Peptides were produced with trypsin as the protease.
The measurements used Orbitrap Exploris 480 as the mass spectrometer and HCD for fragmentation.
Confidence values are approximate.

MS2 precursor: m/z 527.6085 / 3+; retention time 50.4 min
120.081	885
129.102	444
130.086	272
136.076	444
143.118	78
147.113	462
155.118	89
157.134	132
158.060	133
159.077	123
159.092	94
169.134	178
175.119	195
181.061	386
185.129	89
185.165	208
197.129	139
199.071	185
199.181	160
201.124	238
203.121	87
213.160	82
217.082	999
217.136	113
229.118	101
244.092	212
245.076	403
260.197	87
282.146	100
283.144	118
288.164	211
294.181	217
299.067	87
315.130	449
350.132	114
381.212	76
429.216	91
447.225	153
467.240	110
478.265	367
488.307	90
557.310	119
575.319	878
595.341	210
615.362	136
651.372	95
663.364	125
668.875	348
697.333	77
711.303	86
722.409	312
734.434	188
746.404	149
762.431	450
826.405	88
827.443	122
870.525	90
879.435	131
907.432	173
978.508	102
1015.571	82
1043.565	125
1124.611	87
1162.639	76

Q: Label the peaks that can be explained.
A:
immonium F 120.081
y_1-H2O 129.102
y_1-NH3 130.086
immonium Y 136.076
y_1 147.113
internal PV-CO 169.134
internal PV 197.129
a_2 217.082
b_2 245.076
internal PPS 282.146
y_5++ 288.164
y_2 294.181
y_3 381.212
internal PPSF 429.216
internal FYR 467.240
y_4 478.265
y_5-H2O 557.310
y_5 575.319
y_10++ 595.341
y_11++ 668.875
b_5 711.303
a_7 879.435
b_7 907.432

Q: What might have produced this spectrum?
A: DEFYRPVVPPSFK
P(correct): 99%

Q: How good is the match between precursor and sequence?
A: Computed m/z 527.6084, giving +0.1 ppm error.

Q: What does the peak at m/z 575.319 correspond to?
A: The ion y_5 accounts for m/z 575.319: the last 5 residues (PPSFK), charge 1+.

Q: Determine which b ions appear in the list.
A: b2, b5 and b7.